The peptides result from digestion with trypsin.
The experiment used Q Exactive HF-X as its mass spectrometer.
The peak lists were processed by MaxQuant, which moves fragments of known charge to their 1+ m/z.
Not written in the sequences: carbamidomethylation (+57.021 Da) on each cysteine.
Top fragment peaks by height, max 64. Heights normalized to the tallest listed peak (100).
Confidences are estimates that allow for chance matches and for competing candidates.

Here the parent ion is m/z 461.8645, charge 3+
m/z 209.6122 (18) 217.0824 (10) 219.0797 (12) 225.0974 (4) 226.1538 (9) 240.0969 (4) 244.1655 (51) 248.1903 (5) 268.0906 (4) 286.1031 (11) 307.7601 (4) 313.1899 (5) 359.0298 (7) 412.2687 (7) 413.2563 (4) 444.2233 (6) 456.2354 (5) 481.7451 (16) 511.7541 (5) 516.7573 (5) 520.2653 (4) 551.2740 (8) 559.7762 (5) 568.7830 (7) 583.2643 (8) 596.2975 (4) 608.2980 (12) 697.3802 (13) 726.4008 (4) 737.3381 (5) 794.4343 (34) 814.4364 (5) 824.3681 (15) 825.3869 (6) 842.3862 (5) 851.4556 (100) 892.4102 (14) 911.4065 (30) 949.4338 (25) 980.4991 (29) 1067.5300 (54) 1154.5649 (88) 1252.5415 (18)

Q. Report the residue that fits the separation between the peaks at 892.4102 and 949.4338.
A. They sit 57.0236 apart, and that matches glycine (G) (residue mass 57.0215).

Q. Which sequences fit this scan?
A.
- MSSEGPPRMS(ph)PK (99%)

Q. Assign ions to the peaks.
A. {"SE internal": 217.0824, "b2": 219.0797, "y2-H2O": 226.1538, "y2": 244.1655, "y3-H3PO4": 313.1899, "y4-H3PO4": 444.2233, "y10(2+)": 583.2643, "y6-H3PO4": 697.3802, "y7-H3PO4": 794.4343, "b8-H2O": 824.3681, "b8": 842.3862, "y8-H3PO4": 851.4556, "y7": 892.4102, "y8": 949.4338, "y9-H3PO4": 980.4991, "y10-H3PO4": 1067.5300, "y11-H3PO4": 1154.5649, "y11": 1252.5415}

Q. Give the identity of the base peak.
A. At m/z 851.4556 the ion is y8-H3PO4, which denotes the last 8 residues (GPPRMSPK), charge 1+ after loss of phosphoric acid.

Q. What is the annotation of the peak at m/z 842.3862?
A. The signal at m/z 842.3862 is annotated b8: the first 8 residues (MSSEGPPR), charge 1+.

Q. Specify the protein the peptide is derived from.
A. Ataxin-2 (ATXN2, Q99700), residues 615 to 626.

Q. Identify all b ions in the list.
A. b2 and b8.